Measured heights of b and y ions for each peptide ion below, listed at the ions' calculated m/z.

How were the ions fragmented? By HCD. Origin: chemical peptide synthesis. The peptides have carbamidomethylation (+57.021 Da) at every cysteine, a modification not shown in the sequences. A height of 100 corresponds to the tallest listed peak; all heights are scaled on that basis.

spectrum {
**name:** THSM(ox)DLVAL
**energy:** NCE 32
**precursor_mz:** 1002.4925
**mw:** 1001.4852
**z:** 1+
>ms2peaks
239.114;100 (b2)
326.146;35 (b3)
473.181;15 (b4)
588.208;78 (b5)
701.292;94 (b6)
800.361;85 (b7)
871.398;33 (b8)
}

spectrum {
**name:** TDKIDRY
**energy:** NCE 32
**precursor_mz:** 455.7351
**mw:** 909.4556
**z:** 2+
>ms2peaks
182.081;43 (y1)
217.082;20 (b2)
338.182;27 (y2)
345.177;3 (b3)
347.698;33 (y5++)
365.198;12 (b6++)
405.211;24 (y6++)
453.209;52 (y3)
458.261;6 (b4)
566.293;100 (y4)
573.288;3 (b5)
694.388;53 (y5)
729.389;4 (b6)
809.415;17 (y6)
}

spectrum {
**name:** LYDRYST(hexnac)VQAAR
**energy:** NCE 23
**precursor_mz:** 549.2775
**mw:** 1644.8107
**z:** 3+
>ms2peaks
175.119;12 (y1)
272.664;8 (y5++)
277.155;10 (b2)
317.193;28 (y3)
399.693;8 (b6++)
445.252;100 (y4)
544.320;13 (y5)
548.283;11 (b4)
549.775;89 (y8++)
665.320;65 (b9++)
685.339;56 (y10++)
766.871;13 (y11++)
}

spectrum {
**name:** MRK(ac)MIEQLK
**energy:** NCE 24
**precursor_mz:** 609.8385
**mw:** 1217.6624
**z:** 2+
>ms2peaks
147.113;78 (y1)
260.197;35 (y2)
288.149;4 (b2)
388.255;24 (y3)
416.214;7 (b6++)
480.244;23 (b7++)
517.298;17 (y4)
536.786;21 (b8++)
702.379;23 (b5)
831.422;59 (b6)
931.528;7 (y7)
959.480;76 (b7)
1072.564;100 (b8)
}

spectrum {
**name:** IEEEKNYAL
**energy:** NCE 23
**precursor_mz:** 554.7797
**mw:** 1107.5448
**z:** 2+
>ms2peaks
132.102;31 (y1)
203.139;16 (y2)
243.134;75 (b2)
366.202;2 (y3)
372.177;9 (b3)
433.716;2 (y7++)
453.714;16 (b7++)
489.232;31 (b8++)
498.238;4 (y8++)
501.219;9 (b4)
608.340;8 (y5)
629.314;2 (b5)
737.383;16 (y6)
743.357;7 (b6)
866.425;100 (y7)
906.420;34 (b7)
977.457;49 (b8)
995.468;40 (y8)
}

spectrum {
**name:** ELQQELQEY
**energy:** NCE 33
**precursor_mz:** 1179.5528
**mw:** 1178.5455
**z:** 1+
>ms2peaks
182.081;16 (y1)
243.134;22 (b2)
311.124;2 (y2)
371.193;100 (b3)
439.182;7 (y3)
499.251;58 (b4)
552.266;2 (y4)
628.294;77 (b5)
741.378;21 (b6)
809.368;2 (y6)
869.436;7 (b7)
998.479;4 (b8)
}

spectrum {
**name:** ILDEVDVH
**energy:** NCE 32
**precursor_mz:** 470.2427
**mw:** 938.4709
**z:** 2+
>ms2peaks
156.077;100 (y1)
227.175;20 (b2)
255.145;49 (y2)
342.202;5 (b3)
370.172;28 (y3)
469.241;14 (y4)
598.283;15 (y5)
713.310;69 (y6)
826.394;31 (y7)
}

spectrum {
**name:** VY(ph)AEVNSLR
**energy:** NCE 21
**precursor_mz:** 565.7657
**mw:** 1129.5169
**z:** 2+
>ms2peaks
175.119;10 (y1)
288.203;4 (y2)
343.105;89 (b2)
375.235;10 (y3)
414.142;21 (b3)
489.278;37 (y4)
516.232;1 (y8++)
543.185;34 (b4)
588.346;31 (y5)
642.253;15 (b5)
717.389;25 (y6)
756.296;3 (b6)
788.426;100 (y7)
843.328;1 (b7)
956.412;1 (b8)
1031.456;30 (y8)
}

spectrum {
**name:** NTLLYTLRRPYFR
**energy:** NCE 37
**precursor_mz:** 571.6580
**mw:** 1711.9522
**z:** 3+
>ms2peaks
175.119;84 (y1)
216.098;90 (b2)
322.187;8 (y2)
329.182;34 (b3)
369.706;10 (y5++)
442.266;8 (b4)
504.299;6 (y7++)
554.822;18 (y8++)
582.303;70 (y4)
636.354;52 (y9++)
692.896;100 (y10++)
696.393;6 (b11++)
706.377;6 (b6)
738.405;6 (y5)
749.438;72 (y11++)
769.928;20 (b12++)
799.962;16 (y12++)
}

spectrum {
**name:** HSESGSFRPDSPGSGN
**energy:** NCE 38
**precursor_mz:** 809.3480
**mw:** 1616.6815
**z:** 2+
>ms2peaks
133.061;10 (y1)
190.082;8 (y2)
225.098;100 (b2)
277.114;4 (y3)
354.141;11 (b3)
431.188;38 (y5)
441.173;5 (b4)
498.194;2 (b5)
518.221;17 (y6)
550.741;8 (b10++)
585.226;3 (b6)
594.257;4 (b11++)
671.295;4 (b13++)
714.811;4 (b14++)
730.300;15 (y8)
743.321;5 (b15++)
886.401;3 (y9)
888.396;4 (b8)
1033.470;6 (y10)
1100.476;23 (b10)
1120.502;6 (y11)
1177.523;11 (y12)
1187.508;3 (b11)
1264.555;26 (y13)
1393.598;25 (y14)
1480.630;42 (y15)
}

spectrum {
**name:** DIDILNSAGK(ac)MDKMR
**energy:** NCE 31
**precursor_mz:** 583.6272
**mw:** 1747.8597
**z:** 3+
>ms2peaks
175.119;7 (y1)
229.118;59 (b2)
306.159;6 (y2)
344.145;54 (b3)
425.717;2 (y6++)
434.254;18 (y3)
454.228;5 (y7++)
457.229;7 (b4)
489.747;17 (y8++)
533.263;33 (y9++)
549.281;6 (y4)
590.284;58 (y10++)
646.826;98 (y11++)
680.322;16 (y5)
703.368;27 (y12++)
760.882;100 (y13++)
850.427;4 (y6)
907.449;42 (y7)
978.486;27 (y8)
1065.518;33 (y9)
1179.561;25 (y10)
1292.645;6 (y11)
}